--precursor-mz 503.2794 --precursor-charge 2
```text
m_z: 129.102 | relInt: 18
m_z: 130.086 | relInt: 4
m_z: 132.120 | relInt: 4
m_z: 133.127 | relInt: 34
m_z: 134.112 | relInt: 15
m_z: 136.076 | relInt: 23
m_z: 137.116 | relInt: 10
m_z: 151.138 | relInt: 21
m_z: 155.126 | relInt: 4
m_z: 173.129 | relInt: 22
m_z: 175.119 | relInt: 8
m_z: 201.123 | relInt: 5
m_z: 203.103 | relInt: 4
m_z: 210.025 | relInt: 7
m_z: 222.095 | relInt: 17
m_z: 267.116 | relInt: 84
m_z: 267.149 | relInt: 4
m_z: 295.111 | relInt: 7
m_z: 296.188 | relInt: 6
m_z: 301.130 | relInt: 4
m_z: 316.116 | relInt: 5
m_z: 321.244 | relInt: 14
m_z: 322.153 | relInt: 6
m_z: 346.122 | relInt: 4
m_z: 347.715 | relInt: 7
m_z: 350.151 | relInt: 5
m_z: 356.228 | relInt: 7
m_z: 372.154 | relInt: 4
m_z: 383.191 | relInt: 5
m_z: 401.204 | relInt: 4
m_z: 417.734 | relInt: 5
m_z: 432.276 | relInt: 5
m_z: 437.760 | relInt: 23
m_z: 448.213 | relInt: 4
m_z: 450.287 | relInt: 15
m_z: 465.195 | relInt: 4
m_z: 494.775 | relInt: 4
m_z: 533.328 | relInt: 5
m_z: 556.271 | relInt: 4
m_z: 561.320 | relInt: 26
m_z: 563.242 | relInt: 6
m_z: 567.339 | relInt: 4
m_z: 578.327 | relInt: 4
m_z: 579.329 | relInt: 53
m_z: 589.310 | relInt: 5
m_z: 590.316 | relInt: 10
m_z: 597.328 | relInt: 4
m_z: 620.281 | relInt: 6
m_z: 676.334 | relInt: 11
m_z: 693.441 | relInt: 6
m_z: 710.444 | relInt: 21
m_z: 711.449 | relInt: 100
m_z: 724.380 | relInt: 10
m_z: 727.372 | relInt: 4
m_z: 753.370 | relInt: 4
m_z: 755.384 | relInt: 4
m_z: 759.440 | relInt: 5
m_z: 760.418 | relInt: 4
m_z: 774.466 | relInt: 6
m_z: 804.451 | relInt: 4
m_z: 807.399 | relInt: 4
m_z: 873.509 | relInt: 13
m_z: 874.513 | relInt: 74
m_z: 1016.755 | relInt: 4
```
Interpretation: MYK[Label:2H(4)]EEGLK[Label:2H(4)], 99%
Error: -1.0 ppm; Intensity explained: 64%; Species: Homo sapiens; Precursor neutral mass: 1004.544 Da; Order taken from the database: G6-L7
Peak identities: 151.138 = y(1), 321.244 = y(3), 450.287 = y(4), 579.329 = y(5), 711.449 = y(6), 356.228 = y(6)++, 874.513 = y(7), 437.760 = y(7)++, 295.111 = b(2), 556.271 = b(4), 133.127 = y(1)-H2O, 134.112 = y(1)-NH3, 432.276 = y(4)-H2O, 561.320 = y(5)-H2O, 693.441 = y(6)-H2O, 347.715 = y(6)-NH3++, 267.116 = a(2), 296.188 = internal YK[Label:2H(4)], 316.116 = internal EEG, 136.076 = imm. Y

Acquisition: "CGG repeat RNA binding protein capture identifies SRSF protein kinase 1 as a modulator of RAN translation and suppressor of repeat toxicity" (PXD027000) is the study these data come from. The specimen is from Homo sapiens. Triplex SILAC HEK293T, PP7-tagged RNA baits captured with PCP-3xFLAG on M2 FLAG beads; on-bead DTT reduction and trypsin digestion; 50 cm PepMap C18 nano-LC, 180 min gradient; Orbitrap Fusion. Recorded for this sample: strain: HEK293T; material: cells; extract: FLAG pull-down of PP7-tagged RNA. The digesting enzyme was trypsin. Acquired on Orbitrap Fusion with HCD.